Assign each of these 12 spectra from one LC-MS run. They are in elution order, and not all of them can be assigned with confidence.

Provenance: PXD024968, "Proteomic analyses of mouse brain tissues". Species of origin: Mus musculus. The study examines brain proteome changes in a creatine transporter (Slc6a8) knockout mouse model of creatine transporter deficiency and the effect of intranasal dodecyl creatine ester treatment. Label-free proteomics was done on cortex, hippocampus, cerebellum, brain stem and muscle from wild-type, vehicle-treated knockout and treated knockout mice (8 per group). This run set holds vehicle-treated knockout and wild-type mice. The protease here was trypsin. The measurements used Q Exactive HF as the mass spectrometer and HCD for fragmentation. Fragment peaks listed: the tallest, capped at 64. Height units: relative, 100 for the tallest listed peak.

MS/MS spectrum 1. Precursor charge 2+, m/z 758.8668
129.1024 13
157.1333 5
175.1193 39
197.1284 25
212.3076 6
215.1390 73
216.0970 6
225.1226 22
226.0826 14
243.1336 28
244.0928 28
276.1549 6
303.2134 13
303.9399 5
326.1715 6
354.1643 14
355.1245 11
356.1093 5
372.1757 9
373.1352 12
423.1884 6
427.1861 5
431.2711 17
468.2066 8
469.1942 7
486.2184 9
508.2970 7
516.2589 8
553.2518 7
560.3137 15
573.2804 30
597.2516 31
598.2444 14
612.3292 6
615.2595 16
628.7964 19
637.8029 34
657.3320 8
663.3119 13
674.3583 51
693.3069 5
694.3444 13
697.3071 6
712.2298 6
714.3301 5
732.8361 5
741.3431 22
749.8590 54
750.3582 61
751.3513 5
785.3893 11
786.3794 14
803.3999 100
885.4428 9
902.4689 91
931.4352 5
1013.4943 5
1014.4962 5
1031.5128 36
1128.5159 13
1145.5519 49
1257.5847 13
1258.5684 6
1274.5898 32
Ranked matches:
1. ELENEVENEQKR: firm, 99%
Mods: none; Molecular formula: C61H101N19O26; Bonds covered: 11 of 11; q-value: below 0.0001
Peak labels: 175.1193 [y1]; 215.1390 [a2]; 216.0970 [int. EN-CO]; 225.1226 [b2-H2O]; 226.0826 [int. EN-H2O]; 243.1336 [b2]; 244.0928 [int. EN]; 303.2134 [y2]; 354.1643 [b3-H2O]; 355.1245 [int. ENE-H2O]; 372.1757 [b3]; 373.1352 [int. ENE]; 431.2711 [y3]; 468.2066 [b4-H2O]; 469.1942 [b4-NH3]; 486.2184 [b4]; 516.2589 [y8^2+]; 560.3137 [y4]; 573.2804 [y9^2+]; 597.2516 [b5-H2O]; 615.2595 [b5]; 628.7964 [y10-H2O^2+]; 637.8029 [y10^2+]; 657.3320 [y5-NH3]; 674.3583 [y5]; 694.3444 [y11^2+]; 697.3071 [b6-NH3]; 714.3301 [b6]; 749.8590 [parent-H2O^2+]; 750.3582 [parent-NH3^2+]; 785.3893 [y6-H2O]; 786.3794 [y6-NH3]; 803.3999 [y6]; 885.4428 [y7-NH3]; 902.4689 [y7]; 1013.4943 [y8-H2O]; 1014.4962 [y8-H2O isotope]; 1031.5128 [y8]; 1145.5519 [y9]; 1274.5898 [y10]

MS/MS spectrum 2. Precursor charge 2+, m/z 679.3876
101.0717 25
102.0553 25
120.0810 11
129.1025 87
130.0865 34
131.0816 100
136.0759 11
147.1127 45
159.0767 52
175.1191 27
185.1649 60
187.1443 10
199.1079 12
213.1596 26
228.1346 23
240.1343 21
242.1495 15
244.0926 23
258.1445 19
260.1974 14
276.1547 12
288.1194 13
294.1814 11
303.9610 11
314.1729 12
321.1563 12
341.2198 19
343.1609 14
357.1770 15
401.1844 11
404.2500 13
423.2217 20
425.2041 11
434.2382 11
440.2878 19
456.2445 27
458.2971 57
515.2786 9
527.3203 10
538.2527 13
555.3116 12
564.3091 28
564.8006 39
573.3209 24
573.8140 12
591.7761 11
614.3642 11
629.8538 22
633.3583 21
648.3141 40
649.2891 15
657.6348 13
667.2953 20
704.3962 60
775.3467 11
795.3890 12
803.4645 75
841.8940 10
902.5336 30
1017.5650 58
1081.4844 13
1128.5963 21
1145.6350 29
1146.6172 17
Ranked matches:
1. VLQDVVATQKEK: firm, 99%
Mods: none; Molecular formula: C59H104N16O20; Bonds covered: 10 of 11; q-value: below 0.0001; Protein match: Obscurin (Obscn, A2AAJ9)
Peak labels: 101.0717 [Imm-Q]; 102.0553 [Imm-E]; 129.1025 [y1-H2O]; 130.0865 [y1-NH3]; 147.1127 [y1]; 185.1649 [a2]; 213.1596 [b2]; 242.1495 [int. LQ]; 244.0926 [int. QD]; 258.1445 [y2-H2O]; 276.1547 [y2]; 314.1729 [int. DVV]; 341.2198 [b3]; 343.1609 [int. QDV]; 357.1770 [int. LQD]; 404.2500 [y3]; 456.2445 [b4]; 515.2786 [y4-NH3]; 527.3203 [a5]; 555.3116 [b5]; 564.3091 [y10-H2O^2+]; 564.8006 [y10-NH3^2+]; 573.3209 [y10^2+]; 629.8538 [y11^2+]; 633.3583 [y5]; 704.3962 [y6]; 803.4645 [y7]; 902.5336 [y8]; 1017.5650 [y9]; 1128.5963 [y10-NH3]; 1145.6350 [y10]
Another precursor seems to contribute: SAETEKEMANM(+15.99)KEDFEK (3+), giving 159.0767 [b2]; 288.1194 [b3]; 423.2217 [y3]; 538.2527 [y4]; 667.2953 [y5]; 775.3467 [b7]; 795.3890 [y6]

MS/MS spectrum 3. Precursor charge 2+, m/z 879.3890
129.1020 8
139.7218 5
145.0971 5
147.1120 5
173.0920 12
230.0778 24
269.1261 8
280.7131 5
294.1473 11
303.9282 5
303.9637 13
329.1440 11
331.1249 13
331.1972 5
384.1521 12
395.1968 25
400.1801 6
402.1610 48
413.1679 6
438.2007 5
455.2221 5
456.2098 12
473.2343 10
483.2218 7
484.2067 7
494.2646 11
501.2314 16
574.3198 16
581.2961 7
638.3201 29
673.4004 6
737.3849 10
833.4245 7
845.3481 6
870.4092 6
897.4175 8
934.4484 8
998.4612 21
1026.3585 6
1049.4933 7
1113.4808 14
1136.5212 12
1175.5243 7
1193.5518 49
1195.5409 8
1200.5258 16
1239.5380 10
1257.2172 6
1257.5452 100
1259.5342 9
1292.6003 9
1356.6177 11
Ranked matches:
1. ATNDVGSDTC(+57.02)VGSVTM(+15.99)K: firm, 99%
Mods: carbamidomethylation on C10 and oxidation on M16; Molecular formula: C68H116N20O30S2; Bonds covered: 14 of 16; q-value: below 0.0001; Protein match: Titin (Ttn, A2ASS6)
Peak labels: 129.1020 [y1-H2O]; 145.0971 [a2]; 147.1120 [y1]; 173.0920 [b2]; 230.0778 [int. ND]; 269.1261 [b3-H2O]; 294.1473 [y2]; 329.1440 [int. NDV]; 331.1249 [int. TND]; 331.1972 [y3-CH4SO]; 384.1521 [b4-H2O]; 395.1968 [y3]; 402.1610 [b4]; 473.2343 [a5]; 483.2218 [b5-H2O]; 484.2067 [b5-NH3]; 494.2646 [y4]; 501.2314 [b5]; 574.3198 [y6-CH4SO]; 581.2961 [y5]; 638.3201 [y6]; 737.3849 [y7]; 833.4245 [y8-CH4SO]; 897.4175 [y8]; 998.4612 [y9]; 1049.4933 [y10-CH4SO]; 1113.4808 [y10]; 1136.5212 [y11-CH4SO]; 1193.5518 [y12-CH4SO]; 1200.5258 [y11]; 1239.5380 [y12-H2O]; 1257.5452 [y12]; 1356.6177 [y13]

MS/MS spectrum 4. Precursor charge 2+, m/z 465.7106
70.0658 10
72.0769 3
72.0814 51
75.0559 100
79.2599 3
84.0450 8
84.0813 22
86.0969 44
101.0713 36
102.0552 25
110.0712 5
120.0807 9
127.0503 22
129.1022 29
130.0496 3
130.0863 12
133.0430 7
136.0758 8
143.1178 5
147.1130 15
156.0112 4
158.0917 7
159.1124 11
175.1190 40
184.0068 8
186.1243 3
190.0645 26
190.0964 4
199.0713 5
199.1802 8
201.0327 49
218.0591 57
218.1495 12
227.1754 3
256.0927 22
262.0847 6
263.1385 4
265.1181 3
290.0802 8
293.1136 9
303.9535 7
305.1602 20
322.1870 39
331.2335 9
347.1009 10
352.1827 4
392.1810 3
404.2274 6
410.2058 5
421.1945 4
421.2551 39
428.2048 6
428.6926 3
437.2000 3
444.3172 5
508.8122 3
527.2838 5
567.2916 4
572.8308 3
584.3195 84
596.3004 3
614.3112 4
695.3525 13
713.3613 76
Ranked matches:
1. GC(+57.02)EYVFR: firm, 99%
Mods: carbamidomethylation on C2; Molecular formula: C41H59N11O12S; Bonds covered: 6 of 6; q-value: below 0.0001; Protein match: Titin (Ttn, A2ASS6)
Peak labels: 72.0814 [Imm-V]; 84.0450 [Imm-E-H2O]; 102.0552 [Imm-E]; 120.0807 [Imm-F]; 133.0430 [Imm-C(cam)]; 136.0758 [Imm-Y]; 158.0917 [y1-NH3]; 175.1190 [y1]; 190.0645 [a2]; 218.0591 [b2]; 262.0847 [int. C(+57.02)E-CO]; 263.1385 [int. YV]; 265.1181 [int. EY-CO]; 290.0802 [int. C(+57.02)E]; 293.1136 [int. EY]; 305.1602 [y2-NH3]; 322.1870 [y2]; 347.1009 [b3]; 392.1810 [int. EYV]; 404.2274 [y3-NH3]; 410.2058 [int. YVF]; 421.2551 [y3]; 437.2000 [y6^2+]; 567.2916 [y4-NH3]; 584.3195 [y4]; 695.3525 [y5-H2O]; 713.3613 [y5]

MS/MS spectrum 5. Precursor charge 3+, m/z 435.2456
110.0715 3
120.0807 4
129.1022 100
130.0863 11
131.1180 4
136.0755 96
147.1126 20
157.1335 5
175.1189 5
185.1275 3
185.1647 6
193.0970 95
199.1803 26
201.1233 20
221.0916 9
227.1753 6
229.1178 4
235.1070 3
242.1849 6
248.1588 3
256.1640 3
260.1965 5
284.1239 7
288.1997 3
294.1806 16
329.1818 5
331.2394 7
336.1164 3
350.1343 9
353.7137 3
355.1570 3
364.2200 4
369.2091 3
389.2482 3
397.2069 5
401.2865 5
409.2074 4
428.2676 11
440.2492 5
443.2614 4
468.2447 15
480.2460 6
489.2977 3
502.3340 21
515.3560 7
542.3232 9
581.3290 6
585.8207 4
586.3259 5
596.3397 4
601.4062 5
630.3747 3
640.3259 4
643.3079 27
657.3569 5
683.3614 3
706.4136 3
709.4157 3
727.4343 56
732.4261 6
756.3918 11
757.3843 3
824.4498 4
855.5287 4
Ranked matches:
1. GYDLKPDAIAIK: firm, 99%
Mods: none; Molecular formula: C60H98N14O18; Bonds covered: 8 of 11; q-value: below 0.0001; Protein match: Nebulin (Neb, A0A571BF58)
Peak labels: 129.1022 [y1-H2O]; 130.0863 [y1-NH3]; 136.0755 [Imm-Y]; 147.1126 [y1]; 157.1335 [int. AI-CO]; 185.1275 [int. AI]; 193.0970 [a2]; 201.1233 [int. DL-CO]; 221.0916 [b2]; 229.1178 [int. DL]; 242.1849 [y2-H2O]; 256.1640 [int. AIA]; 260.1965 [y2]; 284.1239 [int. PDA]; 336.1164 [b3]; 364.2200 [y7^2+]; 397.2069 [int. PDAI]; 428.2676 [y8^2+]; 468.2447 [int. PDAIA]; 515.3560 [y5]; 542.3232 [y10^2+]; 581.3290 [int. PDAIAI]; 630.3747 [y6]; 727.4343 [y7]; 855.5287 [y8]
Another precursor seems to contribute: ILYADFK (2+), giving 227.1753 [b2]; 294.1806 [y2]; 409.2074 [y3]; 480.2460 [y4]; 643.3079 [y5]; 756.3918 [y6]

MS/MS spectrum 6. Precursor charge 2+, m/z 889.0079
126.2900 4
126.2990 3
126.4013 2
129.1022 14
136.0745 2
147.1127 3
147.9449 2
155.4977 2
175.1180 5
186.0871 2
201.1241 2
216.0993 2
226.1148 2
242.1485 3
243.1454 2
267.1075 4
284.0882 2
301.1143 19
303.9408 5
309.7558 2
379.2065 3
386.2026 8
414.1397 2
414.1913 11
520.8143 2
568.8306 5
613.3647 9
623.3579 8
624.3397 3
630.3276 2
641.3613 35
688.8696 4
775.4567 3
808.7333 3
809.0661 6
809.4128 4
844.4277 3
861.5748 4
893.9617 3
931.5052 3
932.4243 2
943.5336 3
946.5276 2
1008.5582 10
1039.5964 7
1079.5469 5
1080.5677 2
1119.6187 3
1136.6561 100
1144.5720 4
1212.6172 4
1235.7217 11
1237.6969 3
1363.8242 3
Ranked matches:
1. GQDIKVPPPLPQFGRK: good, 90%
Mods: none; Molecular formula: C82H133N23O21; Bonds covered: 7 of 15; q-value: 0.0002; Protein match: Creatine kinase S-type, mitochondrial (Ckmt2, Q6P8J7)
Peak labels: 129.1022 [y1-H2O]; 147.1127 [y1]; 186.0871 [b2]; 284.0882 [b3-NH3]; 301.1143 [b3]; 568.8306 [y10^2+]; 613.3647 [a6]; 623.3579 [b6-H2O]; 624.3397 [b6-NH3]; 641.3613 [b6]; 1039.5964 [y9]; 1119.6187 [y10-NH3]; 1136.6561 [y10]; 1235.7217 [y11]; 1363.8242 [y12]

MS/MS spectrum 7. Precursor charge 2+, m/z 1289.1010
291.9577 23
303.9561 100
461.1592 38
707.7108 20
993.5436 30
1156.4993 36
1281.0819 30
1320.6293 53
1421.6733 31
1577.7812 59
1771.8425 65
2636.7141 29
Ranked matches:
1. C(+57.02)HYMTIHNVTPDDEGVYSVIAR: tentative, 60%
Peak labels: 461.1592 [b3]; 993.5436 [y9]; 1156.4993 [b9]; 1320.6293 [y12]; 1421.6733 [y13]; 1771.8425 [y16]

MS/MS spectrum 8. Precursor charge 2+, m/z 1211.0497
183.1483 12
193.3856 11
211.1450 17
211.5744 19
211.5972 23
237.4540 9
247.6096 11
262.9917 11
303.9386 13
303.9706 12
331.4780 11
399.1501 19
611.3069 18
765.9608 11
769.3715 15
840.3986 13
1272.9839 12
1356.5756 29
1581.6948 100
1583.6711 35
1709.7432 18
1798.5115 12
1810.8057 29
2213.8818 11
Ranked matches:
1. DADPLVTGAPGAPMDLQC(+57.02)HDANR: good, 90%
Mods: carbamidomethylation on C18; Molecular formula: C99H157N31O36S2; Bonds covered: 6 of 22; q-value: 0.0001; Protein match: Myomesin 2 (Myom2, Q14BI5)
Peak labels: 183.1483 [int. PL-CO]; 211.1450 [int. PL]; 399.1501 [b4]; 611.3069 [b6]; 769.3715 [b8]; 840.3986 [b9]; 1356.5756 [y11]; 1581.6948 [y14]; 1709.7432 [y16]; 1810.8057 [y17]

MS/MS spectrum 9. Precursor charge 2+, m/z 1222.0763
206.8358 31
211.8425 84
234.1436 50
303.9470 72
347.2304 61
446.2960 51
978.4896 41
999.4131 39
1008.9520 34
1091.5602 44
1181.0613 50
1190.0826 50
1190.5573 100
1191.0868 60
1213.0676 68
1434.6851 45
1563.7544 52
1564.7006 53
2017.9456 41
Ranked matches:
1. EKSEM(+15.99)KMEIDDLASNMEVISK: tentative, 50%
2. EKSEMKM(+15.99)EIDDLASNMEVISK: tentative, 40%
Protein match: Myosin-1 (Myh1, Q5SX40)
Peak labels for the first candidate: 234.1436 [y2]; 347.2304 [y3]; 446.2960 [y4]; 978.4896 [y9]; 999.4131 [b17^2+]; 1091.5602 [y10]; 1213.0676 [parent-H2O^2+]; 1563.7544 [y14]

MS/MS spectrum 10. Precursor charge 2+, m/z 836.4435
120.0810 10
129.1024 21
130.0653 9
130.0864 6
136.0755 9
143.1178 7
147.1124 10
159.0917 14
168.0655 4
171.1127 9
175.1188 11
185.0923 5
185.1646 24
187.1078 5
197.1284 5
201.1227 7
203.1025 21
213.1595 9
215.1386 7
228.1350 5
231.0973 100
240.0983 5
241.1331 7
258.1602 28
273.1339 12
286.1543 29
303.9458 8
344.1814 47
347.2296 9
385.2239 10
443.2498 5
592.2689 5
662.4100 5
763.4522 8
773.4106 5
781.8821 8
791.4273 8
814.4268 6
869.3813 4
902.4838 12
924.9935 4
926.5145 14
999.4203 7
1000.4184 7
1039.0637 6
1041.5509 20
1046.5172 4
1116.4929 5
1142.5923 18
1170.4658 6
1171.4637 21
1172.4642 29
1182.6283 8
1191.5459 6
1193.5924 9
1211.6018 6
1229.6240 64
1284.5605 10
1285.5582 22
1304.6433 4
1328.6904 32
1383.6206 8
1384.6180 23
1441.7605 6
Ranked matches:
1. TEIVSTDYTTTLTVK: good, 90%
Mods: none; Molecular formula: C73H122N16O28; Bonds covered: 10 of 14; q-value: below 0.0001; Protein match: Titin (Ttn, A2ASS6)
Peak labels: 129.1024 [y1-H2O]; 130.0864 [y1-NH3]; 136.0755 [Imm-Y]; 147.1124 [y1]; 185.1646 [int. IV-CO]; 187.1078 [int. VS]; 197.1284 [int. TL-H2O]; 201.1227 [int. TV]; 203.1025 [a2]; 213.1595 [int. IV]; 215.1386 [int. TL]; 231.0973 [b2]; 344.1814 [b3]; 347.2296 [y3]; 443.2498 [b4]; 662.4100 [y6]; 763.4522 [y7]; 926.5145 [y8]; 1041.5509 [y9]; 1142.5923 [y10]; 1211.6018 [y11-H2O]; 1229.6240 [y11]; 1328.6904 [y12]

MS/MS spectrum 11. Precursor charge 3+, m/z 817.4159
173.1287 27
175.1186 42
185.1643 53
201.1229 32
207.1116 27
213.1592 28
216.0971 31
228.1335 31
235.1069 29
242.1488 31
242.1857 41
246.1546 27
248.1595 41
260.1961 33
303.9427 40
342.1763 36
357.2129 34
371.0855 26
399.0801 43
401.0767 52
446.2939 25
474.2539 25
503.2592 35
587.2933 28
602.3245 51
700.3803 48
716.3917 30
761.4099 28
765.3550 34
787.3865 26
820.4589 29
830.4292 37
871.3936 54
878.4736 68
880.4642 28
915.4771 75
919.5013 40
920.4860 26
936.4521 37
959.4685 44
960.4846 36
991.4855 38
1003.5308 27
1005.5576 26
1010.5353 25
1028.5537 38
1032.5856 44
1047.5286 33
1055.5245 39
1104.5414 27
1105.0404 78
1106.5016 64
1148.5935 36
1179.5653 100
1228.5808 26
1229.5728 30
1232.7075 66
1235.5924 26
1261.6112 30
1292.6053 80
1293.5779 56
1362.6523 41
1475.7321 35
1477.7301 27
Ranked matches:
1. LKDLGADYVLTEEELRMPETK: good, 90%
Mods: none; Molecular formula: C107H176N26O37S; Bonds covered: 9 of 20; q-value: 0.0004; Protein match: Enoyl-[acyl-carrier-protein] reductase, mitochondrial (Mecr, Q9DCS3)
Peak labels: 242.1857 [b2]; 248.1595 [y2]; 357.2129 [b3]; 474.2539 [y4]; 587.2933 [y5-H2O]; 761.4099 [y6]; 1003.5308 [y8]; 1047.5286 [y18^2+]; 1105.0404 [y19^2+]; 1261.6112 [y10]; 1362.6523 [y11]; 1475.7321 [y12]

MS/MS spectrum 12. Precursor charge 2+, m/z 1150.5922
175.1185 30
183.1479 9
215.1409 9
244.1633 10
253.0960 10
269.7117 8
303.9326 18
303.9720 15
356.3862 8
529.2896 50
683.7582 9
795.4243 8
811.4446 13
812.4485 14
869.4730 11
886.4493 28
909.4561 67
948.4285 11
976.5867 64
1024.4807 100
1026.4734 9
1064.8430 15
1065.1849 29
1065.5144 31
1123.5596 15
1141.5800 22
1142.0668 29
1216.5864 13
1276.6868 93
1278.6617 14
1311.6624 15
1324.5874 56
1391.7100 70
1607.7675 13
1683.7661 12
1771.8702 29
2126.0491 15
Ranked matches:
1. VSWRPPADDGGADILGYILER: good, 90%
Mods: none; Molecular formula: C103H158N28O32; Bonds covered: 6 of 20; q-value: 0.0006; Protein match: Titin (Ttn, A2ASS6)
Peak labels: 175.1185 [y1]; 529.2896 [b4]; 886.4493 [y17^2+]; 909.4561 [b8]; 976.5867 [y8]; 1024.4807 [b9]; 1141.5800 [parent-H2O^2+]; 1142.0668 [parent-NH3^2+]; 1276.6868 [y12]; 1324.5874 [b13]; 1391.7100 [y13]; 1607.7675 [b16]; 1771.8702 [y17]; 2126.0491 [b20]